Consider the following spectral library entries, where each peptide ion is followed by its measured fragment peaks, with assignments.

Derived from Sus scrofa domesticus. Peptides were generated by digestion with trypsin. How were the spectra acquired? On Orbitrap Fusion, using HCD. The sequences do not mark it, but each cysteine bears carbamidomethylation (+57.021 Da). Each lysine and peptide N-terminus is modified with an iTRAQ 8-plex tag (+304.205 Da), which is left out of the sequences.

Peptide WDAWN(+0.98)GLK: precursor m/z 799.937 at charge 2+
110.0715	399	?
129.1024	98	?
130.0654	159	?
136.0759	203	?
139.0868	270	?
141.0936	370	?
143.1018	448	?
145.0991	248	?
145.1099	130	?
147.1101	374	?
149.1168	232	?
157.0970	162	?
158.0807	104	?
159.0916	304	Imm-W
159.1044	188	?
160.0882	97	?
161.1099	100	?
163.1112	199	?
175.1192	168	?
188.1108	199	?
189.0909	98	?
201.1786	801	?
203.1837	763	?
205.1906	468	?
212.1033	164	?
219.1896	534	?
221.1943	470	?
223.2010	328	?
227.1041	107	?
229.1161	117	?
251.1440	142	?
265.0844	122	?
304.2230	116	?
305.2071	419	?
308.0893	387	?
323.2163	97	?
342.7019	181	?
358.2085	134	?
365.1856	127	?
376.2440	182	?
418.2903	123	?
434.2506	251	?
451.3132	776	y1
456.2650	323	?
460.2301	122	?
462.2379	230	?
463.2958	197	a1
491.2862	386	b1
504.3042	103	?
547.3381	224	?
564.3958	137	y2
606.3141	999	b2
621.4193	705	y3
677.3507	487	b3
684.3987	285	?
736.4504	366	y4
835.4296	185	a4
851.4401	157	?
863.4283	236	b4
911.5236	251	?
978.4539	282	b5
993.5653	166	y6
1024.6089	166	?
1294.6650	244	?
Confidence: high, 99%

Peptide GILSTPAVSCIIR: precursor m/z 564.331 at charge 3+
110.0715	138	?
136.0761	206	?
139.0869	197	?
141.0931	125	?
141.1029	134	?
143.1015	145	?
145.1117	70	?
147.1100	158	?
149.1167	175	?
153.1076	135	?
157.0973	83	?
159.1042	67	?
161.1104	58	?
169.0975	243	?
171.0761	78	?
175.1192	209	y1
183.1131	103	?
197.0745	105	?
201.0823	95	?
201.1805	204	?
203.1839	251	?
205.1905	316	?
219.1914	153	?
221.1944	195	?
223.2012	266	?
248.0697	67	?
253.0797	999	?
268.1664	60	internal PAV
305.2069	313	?
362.2290	710	b1
376.2437	164	?
388.2849	56	?
404.2755	119	?
418.2932	94	?
420.2355	67	?
436.2495	58	?
447.3184	290	a2
451.3141	529	?
452.2768	88	?
461.2963	75	?
475.3134	815	b2
507.2859	80	?
508.3371	146	?
521.2975	101	?
522.8071	115	?
523.3079	167	?
539.3093	124	?
561.3193	74	y4
562.3425	124	?
580.3584	114	?
588.3984	254	b3
590.3354	76	?
623.3643	179	?
634.3867	65	?
648.3499	335	y5
652.3967	136	?
657.4197	274	b4-H2O
675.4316	126	b4
693.4383	69	?
747.4197	322	y6
758.4688	77	b5-H2O
818.4579	320	y7
866.4895	128	?
915.5090	501	y8
Confidence: high, 99%

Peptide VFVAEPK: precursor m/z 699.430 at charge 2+
139.0869	144	?
141.0937	256	?
143.1014	196	?
145.0999	75	?
145.1098	102	?
147.1101	269	?
149.1167	136	?
157.0977	58	?
159.1043	110	?
161.1107	56	?
163.1111	43	?
201.1807	359	?
203.1839	484	?
205.1907	278	?
219.1912	223	?
221.1945	302	?
223.2011	149	?
244.1661	35	?
247.1455	54	?
282.1723	32	?
304.2255	95	?
305.2075	307	?
328.1774	34	?
376.2820	178	a1
403.2750	54	?
404.2768	839	b1
406.2542	34	?
423.2671	60	?
434.2499	176	?
439.2098	38	?
441.2161	32	?
451.3139	274	y1
523.3499	114	a2
530.3584	33	y2-H2O
535.2991	33	?
547.3671	52	?
548.3670	999	y2
551.3458	445	b2
565.2905	78	?
608.3239	34	?
622.4199	86	a3
636.3272	85	?
650.4148	275	b3
659.4004	75	y3-H2O
677.4120	45	y3
690.3824	32	?
717.4061	33	?
719.3652	74	?
721.4516	192	b4
737.3766	89	?
748.4454	136	y4
822.4943	60	a5
832.4548	49	?
847.5170	60	y5
848.5070	42	?
849.4913	33	?
850.4867	299	b5
949.5311	63	?
966.5991	35	?
994.5852	131	y6
1092.6576	34	?
1093.6534	158	?
1095.6370	137	?
1233.7319	35	?
Confidence: high, 99%